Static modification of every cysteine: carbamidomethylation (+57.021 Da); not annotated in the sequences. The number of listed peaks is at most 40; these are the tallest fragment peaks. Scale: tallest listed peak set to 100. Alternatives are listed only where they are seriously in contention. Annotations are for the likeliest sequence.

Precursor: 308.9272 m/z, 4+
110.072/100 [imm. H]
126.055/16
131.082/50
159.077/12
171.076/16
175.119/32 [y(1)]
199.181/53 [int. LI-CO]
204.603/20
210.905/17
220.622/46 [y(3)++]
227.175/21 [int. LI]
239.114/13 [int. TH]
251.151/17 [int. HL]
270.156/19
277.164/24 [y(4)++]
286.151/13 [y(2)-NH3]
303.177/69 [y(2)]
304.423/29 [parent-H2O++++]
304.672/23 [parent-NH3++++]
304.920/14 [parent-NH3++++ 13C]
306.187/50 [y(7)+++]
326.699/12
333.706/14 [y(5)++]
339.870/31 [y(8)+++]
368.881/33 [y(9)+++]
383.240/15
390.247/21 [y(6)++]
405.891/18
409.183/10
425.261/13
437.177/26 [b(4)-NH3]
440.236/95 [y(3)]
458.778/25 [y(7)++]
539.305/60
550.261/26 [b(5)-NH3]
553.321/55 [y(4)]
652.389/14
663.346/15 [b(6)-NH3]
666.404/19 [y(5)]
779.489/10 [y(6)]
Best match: QSTHLILHQR (99%)
Modifications: none
Formula: C53H89N19O15
Monoisotopic mass: 1231.6786 Da
Matched intensity: 75%
Cleavages seen: 9 of 9
Protein match: Zinc finger protein 10 (ZNF10, P21506)
Position in protein: 388-397
Organism: Homo sapiens

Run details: Sampled organism(s): Homo sapiens. Sample conditions: strain: U2OS; material: cells; method: Q Exactive HF; fraction: F5. Digestion was done with trypsin. Dissociation method: HCD.